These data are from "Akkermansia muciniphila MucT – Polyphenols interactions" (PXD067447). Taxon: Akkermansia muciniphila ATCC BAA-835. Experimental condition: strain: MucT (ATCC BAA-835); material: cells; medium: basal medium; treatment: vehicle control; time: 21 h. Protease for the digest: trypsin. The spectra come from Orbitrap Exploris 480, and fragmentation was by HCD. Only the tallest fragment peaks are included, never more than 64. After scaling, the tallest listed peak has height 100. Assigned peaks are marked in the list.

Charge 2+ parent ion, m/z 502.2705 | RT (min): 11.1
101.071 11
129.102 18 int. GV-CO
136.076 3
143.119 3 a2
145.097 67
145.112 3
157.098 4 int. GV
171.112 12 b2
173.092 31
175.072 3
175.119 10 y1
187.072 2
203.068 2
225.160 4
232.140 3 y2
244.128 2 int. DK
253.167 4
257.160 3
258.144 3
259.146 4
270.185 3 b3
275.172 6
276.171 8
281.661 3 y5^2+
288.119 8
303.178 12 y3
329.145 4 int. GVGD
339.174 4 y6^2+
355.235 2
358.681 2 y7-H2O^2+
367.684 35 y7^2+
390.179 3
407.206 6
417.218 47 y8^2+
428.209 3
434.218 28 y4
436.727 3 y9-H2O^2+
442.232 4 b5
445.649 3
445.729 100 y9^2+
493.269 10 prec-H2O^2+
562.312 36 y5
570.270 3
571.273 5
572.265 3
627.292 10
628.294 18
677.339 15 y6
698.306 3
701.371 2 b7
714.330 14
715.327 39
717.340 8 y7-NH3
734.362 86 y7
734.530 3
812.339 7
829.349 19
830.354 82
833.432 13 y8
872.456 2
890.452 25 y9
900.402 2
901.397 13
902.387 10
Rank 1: LGVGDKMAGR (high)
Chemical formula: C41H74N14O13S; Calculated monoisotopic mass: 1002.5280 Da; Mass error: -1.6 ppm; Bond coverage: 9 of 9; Source protein: DNA-directed RNA polymerase subunit beta (rpoB, B2UQY2); Residues whose order the peaks leave open: none
Probable co-eluting peptide: TADSGYMTR, charge 2, m/z 501.22; its peaks: b2 173.092, b3 288.119, y3 407.206, y4 570.270, y5 627.292, y7 829.349